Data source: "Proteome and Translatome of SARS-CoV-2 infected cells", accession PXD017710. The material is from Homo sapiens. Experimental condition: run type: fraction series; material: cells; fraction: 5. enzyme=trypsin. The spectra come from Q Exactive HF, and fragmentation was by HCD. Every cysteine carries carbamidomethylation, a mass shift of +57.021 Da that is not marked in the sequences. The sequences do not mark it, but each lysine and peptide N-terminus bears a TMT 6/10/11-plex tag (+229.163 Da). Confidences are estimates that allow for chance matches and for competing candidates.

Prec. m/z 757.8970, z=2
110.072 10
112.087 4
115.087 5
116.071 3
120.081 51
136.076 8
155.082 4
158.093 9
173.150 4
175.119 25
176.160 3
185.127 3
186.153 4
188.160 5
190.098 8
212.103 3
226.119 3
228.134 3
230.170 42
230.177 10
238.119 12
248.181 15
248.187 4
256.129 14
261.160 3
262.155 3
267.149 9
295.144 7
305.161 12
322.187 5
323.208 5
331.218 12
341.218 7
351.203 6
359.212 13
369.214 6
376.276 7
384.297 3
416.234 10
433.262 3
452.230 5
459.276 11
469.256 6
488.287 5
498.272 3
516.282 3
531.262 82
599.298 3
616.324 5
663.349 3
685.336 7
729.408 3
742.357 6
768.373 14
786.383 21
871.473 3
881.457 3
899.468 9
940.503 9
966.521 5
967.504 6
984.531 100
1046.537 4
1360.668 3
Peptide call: EGDPGTIFFFR
Probability correct: 99%
Mods: only the fixed ones
Chemical formula: C69[13C]4H104N15[15N]O19
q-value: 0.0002
From protein: Required for meiotic nuclear division protein 1 homolog (RMND1, Q9NWS8)
Residues: 220-230
Observed mass: 1513.779 Da
Residues the ladder does not order: P4-G5
Fragment annotation:
  175.119 y1
  322.187 y2
  469.256 y3
  616.324 y4
  729.408 y5
  984.531 y8
  359.212 b1
  416.234 b2
  531.262 b3
  685.336 b5
  786.383 b6
  899.468 b7
  1046.537 b8
  158.093 y1-NH3
  305.161 y2-NH3
  452.230 y3-NH3
  599.298 y4-NH3
  966.521 y8-H2O
  967.504 y8-NH3
  768.373 b6-H2O
  881.457 b7-H2O
  331.218 a1
  871.473 a7
  155.082 int. PG
  238.119 int. PGT-H2O
  256.129 int. PGT
  261.160 int. IF
  267.149 int. FF-CO
  295.144 int. FF
  369.214 int. PGTI
  516.282 int. PGTIF
  663.349 int. PGTIFF
  112.087 Imm-R-NH3
  120.081 Imm-F
  230.170 whole tag